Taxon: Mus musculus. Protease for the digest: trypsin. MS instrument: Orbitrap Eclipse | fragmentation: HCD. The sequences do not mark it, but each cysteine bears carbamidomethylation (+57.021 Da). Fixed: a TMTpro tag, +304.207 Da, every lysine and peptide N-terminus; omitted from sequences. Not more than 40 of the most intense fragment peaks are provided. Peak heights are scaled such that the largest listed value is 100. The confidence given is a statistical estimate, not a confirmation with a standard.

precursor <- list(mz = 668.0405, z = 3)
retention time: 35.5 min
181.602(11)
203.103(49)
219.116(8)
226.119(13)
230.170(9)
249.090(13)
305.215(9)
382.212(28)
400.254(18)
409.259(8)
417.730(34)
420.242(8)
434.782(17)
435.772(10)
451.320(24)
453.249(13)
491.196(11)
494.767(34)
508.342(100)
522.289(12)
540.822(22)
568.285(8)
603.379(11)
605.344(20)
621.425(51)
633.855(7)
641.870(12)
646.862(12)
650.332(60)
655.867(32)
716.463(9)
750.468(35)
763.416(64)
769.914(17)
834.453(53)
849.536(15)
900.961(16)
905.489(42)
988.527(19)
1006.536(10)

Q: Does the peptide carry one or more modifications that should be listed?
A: Yes, the following: oxidation on M8.

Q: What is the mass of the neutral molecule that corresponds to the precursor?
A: Applying (m/z − 1.00728) × 3 yields 2001.100 Da.

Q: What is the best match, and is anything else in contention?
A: DTELAATM[Oxidation]VELGK (secure, 99%)

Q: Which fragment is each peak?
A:
int(TM[Oxidation])	249.090
tag ion	305.215
b1	420.242
y1	451.320
y2	508.342
y3	621.425
b3	650.332
y4	750.468
b4	763.416
b5	834.453
y5	849.536
b6	905.489
b7-H2O	988.527
b7	1006.536

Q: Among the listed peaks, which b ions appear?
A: b1, b3, b4, b5, b6 and b7.

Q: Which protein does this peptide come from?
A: PDZ domain-containing protein GIPC1 (Gipc1, Q9Z0G0), residues 280 to 292.

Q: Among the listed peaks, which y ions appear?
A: y1, y2, y3, y4 and y5.

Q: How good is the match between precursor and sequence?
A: theoretical_mz=668.0389; error=+2.4 ppm.